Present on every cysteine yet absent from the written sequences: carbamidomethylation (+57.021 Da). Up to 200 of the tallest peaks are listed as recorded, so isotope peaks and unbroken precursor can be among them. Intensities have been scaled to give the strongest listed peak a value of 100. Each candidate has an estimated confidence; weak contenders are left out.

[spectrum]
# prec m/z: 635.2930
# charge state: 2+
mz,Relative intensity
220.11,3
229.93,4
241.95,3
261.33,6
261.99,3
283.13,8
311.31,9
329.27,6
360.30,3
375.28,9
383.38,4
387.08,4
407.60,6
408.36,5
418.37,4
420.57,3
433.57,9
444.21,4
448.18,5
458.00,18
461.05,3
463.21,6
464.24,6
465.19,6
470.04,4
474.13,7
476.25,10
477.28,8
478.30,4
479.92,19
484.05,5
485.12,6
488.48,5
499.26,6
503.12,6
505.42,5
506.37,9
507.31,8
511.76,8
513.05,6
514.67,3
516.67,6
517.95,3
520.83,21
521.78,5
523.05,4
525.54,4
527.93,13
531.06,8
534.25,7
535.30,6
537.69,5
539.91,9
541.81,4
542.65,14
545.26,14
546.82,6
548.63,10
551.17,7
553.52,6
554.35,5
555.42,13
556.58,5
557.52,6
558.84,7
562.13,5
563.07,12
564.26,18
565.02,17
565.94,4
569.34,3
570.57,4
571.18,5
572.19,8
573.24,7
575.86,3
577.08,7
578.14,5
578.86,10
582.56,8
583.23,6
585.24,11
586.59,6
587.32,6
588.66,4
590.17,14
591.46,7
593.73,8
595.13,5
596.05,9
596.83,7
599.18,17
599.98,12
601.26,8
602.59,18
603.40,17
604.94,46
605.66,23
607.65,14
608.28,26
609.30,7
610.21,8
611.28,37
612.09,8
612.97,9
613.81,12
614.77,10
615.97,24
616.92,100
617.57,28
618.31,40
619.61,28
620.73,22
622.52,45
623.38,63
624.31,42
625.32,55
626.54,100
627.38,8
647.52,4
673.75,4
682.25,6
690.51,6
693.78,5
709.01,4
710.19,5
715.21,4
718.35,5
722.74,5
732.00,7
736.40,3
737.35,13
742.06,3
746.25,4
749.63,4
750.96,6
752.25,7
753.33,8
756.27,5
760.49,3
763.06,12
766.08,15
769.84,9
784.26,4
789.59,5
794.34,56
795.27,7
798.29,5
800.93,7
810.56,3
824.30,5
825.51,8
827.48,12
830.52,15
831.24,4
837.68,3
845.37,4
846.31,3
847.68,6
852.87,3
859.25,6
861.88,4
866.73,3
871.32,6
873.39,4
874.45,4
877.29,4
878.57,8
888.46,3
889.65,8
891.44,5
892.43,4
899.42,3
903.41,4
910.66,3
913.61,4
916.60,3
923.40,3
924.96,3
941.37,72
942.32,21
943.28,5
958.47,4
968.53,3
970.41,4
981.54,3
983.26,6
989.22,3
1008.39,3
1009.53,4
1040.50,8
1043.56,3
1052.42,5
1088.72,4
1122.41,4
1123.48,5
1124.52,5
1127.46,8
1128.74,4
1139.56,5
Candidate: AASVFGETNMDK (99%)
PTMs: none; Elemental formula: C53H84N14O20S; Calculated monoisotopic mass: 1268.5707 Da; Mass error: +0.6 ppm; Intensity explained: 20%; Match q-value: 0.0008; Protein: NAD(P)-binding domain-containing protein (KP509_21G005600, A0A8T2SAH0); Stretches of unproven order: T8-M10
Peak assignments: b4-H2O = 311.31 | b4 = 329.27 | b5 = 476.25 | y9²⁺ = 520.83 | y10²⁺ = 564.26 | y5-H2O = 590.17 | y5 = 608.28 | y5 M+1 = 609.30 | precursor-H2O²⁺ = 626.54 | y6 = 737.35 | y7 = 794.34 | y7 M+1 = 795.27 | y8 = 941.37 | y8 M+1 = 942.32 | b10 = 1008.39 | y9 = 1040.50 | b11 = 1123.48 | y10 = 1127.46

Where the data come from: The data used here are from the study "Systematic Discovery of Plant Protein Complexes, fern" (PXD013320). Sample source (organism): Ceratopteris richardii. Sample details: run type: fraction series; material: frond extract; extract: native extract, size exclusion chromatography. Digestion protease: trypsin. Instrument = Orbitrap Fusion. MS2 resolution: low (0.5 m/z tolerance).